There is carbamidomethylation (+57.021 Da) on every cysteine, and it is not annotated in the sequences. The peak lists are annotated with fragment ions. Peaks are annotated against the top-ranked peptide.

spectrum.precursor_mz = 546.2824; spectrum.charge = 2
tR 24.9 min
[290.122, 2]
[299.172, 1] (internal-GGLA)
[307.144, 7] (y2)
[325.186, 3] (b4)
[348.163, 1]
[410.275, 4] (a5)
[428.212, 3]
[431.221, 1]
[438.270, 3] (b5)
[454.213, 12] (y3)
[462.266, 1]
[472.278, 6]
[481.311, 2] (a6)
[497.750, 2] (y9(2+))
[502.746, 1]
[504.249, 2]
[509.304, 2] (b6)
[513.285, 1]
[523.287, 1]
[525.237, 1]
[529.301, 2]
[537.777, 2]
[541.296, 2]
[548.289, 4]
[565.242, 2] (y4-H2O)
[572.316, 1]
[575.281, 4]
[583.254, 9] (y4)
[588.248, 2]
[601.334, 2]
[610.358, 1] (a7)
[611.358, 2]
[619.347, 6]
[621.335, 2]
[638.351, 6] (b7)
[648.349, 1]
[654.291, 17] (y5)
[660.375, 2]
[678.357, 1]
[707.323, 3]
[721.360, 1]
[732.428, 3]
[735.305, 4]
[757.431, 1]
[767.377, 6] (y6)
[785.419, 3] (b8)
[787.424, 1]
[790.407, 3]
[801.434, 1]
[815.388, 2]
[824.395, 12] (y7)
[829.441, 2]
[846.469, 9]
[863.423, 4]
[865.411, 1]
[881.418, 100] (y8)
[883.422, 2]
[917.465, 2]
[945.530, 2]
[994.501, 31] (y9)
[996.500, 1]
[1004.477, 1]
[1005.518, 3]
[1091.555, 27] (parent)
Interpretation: PIGGLAEFCK
Confidence in the match: almost certain, 99%
Mods: only the fixed ones
Formula: C49H78N12O14S
Explained intensity: 71%
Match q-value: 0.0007
Protein match: Aspartate aminotransferase, mitochondrial (Got2, P05202)
Protein positions: 98-107
Neutral mass: 1090.550 Da
Specificity: one end was not made by the enzyme
Order taken from the database: C9-K10

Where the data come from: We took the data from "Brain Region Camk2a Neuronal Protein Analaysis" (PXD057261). Taxon: Mus musculus. Experimental condition: extract: BONCAT-labelled protein enrichment (DBCO beads). The peptides result from digestion with trypsin. Tandem mass spectra were obtained on timsTOF Pro.